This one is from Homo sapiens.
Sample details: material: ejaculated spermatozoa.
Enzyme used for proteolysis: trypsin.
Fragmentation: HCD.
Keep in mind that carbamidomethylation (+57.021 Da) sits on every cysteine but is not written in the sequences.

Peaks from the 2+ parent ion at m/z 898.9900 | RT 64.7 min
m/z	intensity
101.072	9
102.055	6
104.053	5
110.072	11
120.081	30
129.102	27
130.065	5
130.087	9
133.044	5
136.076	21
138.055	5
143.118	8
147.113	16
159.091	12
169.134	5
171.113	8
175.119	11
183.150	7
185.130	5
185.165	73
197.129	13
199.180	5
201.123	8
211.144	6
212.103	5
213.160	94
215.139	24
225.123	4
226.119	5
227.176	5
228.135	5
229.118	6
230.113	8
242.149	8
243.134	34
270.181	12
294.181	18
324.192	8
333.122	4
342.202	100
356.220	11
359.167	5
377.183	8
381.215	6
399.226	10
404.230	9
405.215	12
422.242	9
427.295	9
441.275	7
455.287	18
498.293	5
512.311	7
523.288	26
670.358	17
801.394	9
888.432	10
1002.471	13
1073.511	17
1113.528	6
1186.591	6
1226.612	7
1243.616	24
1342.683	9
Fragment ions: {"imm(Q)": 101.072, "imm(E)": 102.055, "imm(M)": 104.053, "imm(F)": 120.081, "y1-H2O": 129.102, "y1-NH3": 130.087, "internal GL-CO": 143.118, "y1": 147.113, "internal GL": 171.113, "internal LA": 185.130, "a2": 185.165, "internal TQ-H2O": 212.103, "b2": 213.160, "internal IE-CO": 215.139, "internal IE-H2O": 225.123, "internal TQ": 230.113, "internal GLA": 242.149, "internal IE": 243.134, "internal IVG": 270.181, "y2": 294.181, "b3-H2O": 324.192, "internal NSM": 333.122, "b3": 342.202, "internal IEI": 356.220, "internal FTQ": 377.183, "internal EIVG": 399.226, "y3-H2O": 404.230, "y3-NH3": 405.215, "y3": 422.242, "a4": 427.295, "b4": 455.287, "y4": 523.288, "y5": 670.358, "y6": 801.394, "y7": 888.432, "y8": 1002.471, "y9": 1073.511, "y10": 1186.591, "y11": 1243.616, "y12": 1342.683}
Rank 1: VIEIVGLANSMFTQFK, 0.90
Mods: none; Molecular formula: C83H133N19O23S; Precursor mass error: +6.2 ppm; Share of listed intensity explained: 81%; Bond coverage: 14 of 15